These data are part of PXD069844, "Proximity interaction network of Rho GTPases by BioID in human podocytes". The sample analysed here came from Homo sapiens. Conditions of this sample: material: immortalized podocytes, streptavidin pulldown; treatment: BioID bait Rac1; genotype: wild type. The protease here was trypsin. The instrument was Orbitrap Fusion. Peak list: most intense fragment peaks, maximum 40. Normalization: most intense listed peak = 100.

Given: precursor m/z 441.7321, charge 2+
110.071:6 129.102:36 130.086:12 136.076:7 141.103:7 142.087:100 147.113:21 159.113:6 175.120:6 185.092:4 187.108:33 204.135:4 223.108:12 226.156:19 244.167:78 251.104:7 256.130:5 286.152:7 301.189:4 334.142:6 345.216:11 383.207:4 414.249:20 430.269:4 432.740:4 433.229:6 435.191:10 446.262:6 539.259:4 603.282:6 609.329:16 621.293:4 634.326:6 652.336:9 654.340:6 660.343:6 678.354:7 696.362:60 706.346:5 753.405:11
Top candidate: K[Carboxymethyl]SYTTPK
Confidence: medium, 75%
Measured neutral mass: 881.450 Da
Peak identities:
147.11,y1
244.17,y2
345.22,y3
446.26,y4
609.33,y5
696.36,y6
129.10,y1-H2O
130.09,y1-NH3
226.16,y2-H2O
678.35,y6-H2O
256.13,b2-H2O
621.29,b5-H2O
159.11,a1
433.23,prec-NH3++
223.11,internal SY-CO
251.10,internal SY
136.08,imm(Y)